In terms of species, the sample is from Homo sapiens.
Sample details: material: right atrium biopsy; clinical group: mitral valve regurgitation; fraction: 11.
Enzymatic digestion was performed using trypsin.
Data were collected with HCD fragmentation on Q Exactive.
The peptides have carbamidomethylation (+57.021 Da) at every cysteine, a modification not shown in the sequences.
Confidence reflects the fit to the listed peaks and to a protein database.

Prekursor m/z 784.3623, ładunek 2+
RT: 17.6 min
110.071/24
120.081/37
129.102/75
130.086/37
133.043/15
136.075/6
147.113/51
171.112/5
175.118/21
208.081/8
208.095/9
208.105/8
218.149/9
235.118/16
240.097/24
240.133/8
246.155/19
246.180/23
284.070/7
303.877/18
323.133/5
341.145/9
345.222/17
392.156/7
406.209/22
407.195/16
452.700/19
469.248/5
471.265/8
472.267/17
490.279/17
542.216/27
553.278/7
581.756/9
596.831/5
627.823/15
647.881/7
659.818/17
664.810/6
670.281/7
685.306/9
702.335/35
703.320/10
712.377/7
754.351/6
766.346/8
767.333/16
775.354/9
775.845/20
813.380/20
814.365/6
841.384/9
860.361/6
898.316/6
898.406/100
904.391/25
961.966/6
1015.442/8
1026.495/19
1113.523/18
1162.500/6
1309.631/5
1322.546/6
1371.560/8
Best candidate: [Gln->pyro-Glu]-QQTNSKGSSNFCVK
Posterior probability: 99%
PTMs: cyclisation to pyroglutamate on the N-terminus; Molecular formula: C64H102N20O24S; Theoretical neutral mass: 1566.7097 Da; Error: +0.2 ppm; Matched intensity: 54%; Bonds covered: 11 of 13; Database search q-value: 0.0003; Protein: S-adenosylhomocysteine hydrolase-like protein 1 (AHCYL1, O43865); Organism: Homo sapiens; Measured neutral mass: 1566.710 Da
Interpreted peaks:
120.081: imm(F)
129.102: y1-H2O
130.086: y1-NH3
133.043: imm(C(cam))
147.113: y1
240.097: b2
246.180: y2
323.133: b3-H2O
341.145: b3
406.209: y3
542.216: b5
553.278: y4
581.756: b11++
664.810: y12++
754.351: y6
775.354: precursor-H2O++
775.845: precursor-NH3++
814.365: b8
841.384: y7
898.406: y8
1015.442: b10
1026.495: y9
1113.523: y10
1162.500: b11
1322.546: b12